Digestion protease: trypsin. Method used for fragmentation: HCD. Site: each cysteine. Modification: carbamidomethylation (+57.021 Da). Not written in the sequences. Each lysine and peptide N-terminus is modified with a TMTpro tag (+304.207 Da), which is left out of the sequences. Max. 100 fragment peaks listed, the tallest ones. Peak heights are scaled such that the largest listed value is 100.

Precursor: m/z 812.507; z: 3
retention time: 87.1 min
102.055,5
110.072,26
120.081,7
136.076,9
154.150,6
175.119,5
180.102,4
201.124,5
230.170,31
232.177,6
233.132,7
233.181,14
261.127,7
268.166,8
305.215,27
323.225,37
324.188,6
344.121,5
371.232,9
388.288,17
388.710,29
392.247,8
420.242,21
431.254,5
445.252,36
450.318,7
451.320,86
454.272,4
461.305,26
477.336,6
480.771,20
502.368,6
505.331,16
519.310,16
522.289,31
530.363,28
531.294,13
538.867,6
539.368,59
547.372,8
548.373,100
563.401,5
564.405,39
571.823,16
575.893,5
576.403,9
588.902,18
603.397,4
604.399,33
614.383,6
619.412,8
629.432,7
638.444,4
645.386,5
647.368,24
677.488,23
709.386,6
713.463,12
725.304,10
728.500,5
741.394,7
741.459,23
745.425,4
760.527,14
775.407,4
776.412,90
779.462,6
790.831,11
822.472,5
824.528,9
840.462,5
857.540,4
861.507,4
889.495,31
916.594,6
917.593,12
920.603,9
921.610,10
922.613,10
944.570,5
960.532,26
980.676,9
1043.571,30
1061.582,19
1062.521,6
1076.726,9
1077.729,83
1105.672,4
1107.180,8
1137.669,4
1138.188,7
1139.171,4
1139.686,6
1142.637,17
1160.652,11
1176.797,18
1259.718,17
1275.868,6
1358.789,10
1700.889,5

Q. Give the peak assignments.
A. 451.320 is y1; 548.373 is y2; 980.676 is y3; 1077.729 is y4; 539.368 is y4 2+; 1176.797 is y5; 588.902 is y5 2+; 1275.868 is y6; 420.242 is b1; 519.310 is b2; 647.368 is b3; 776.412 is b4; 889.495 is b5; 960.532 is b6; 1061.582 is b7; 1160.652 is b8; 1259.718 is b9; 1358.789 is b10; 944.570 is b12 2+; 530.363 is y2-H2O; 1043.571 is b7-H2O; 1142.637 is b8-H2O; 392.247 is a1; 861.507 is a5; 201.124 is internal-TV; 371.232 is internal-ATVV; 629.432 is internal-VPK; 728.500 is internal-VVPK; 102.055 is imm. E; 305.215 is cleaved tag

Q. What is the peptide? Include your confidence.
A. DVQEIATVVVPKPK (99%)

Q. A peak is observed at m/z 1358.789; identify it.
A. The peak at m/z 1358.789 is assigned to b10, which represents the first 10 residues (DVQEIATVVV), charge 1+.

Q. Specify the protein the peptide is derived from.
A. Protein LLP homolog (LLPH, Q9BRT6, Homo sapiens), residues 43 to 56.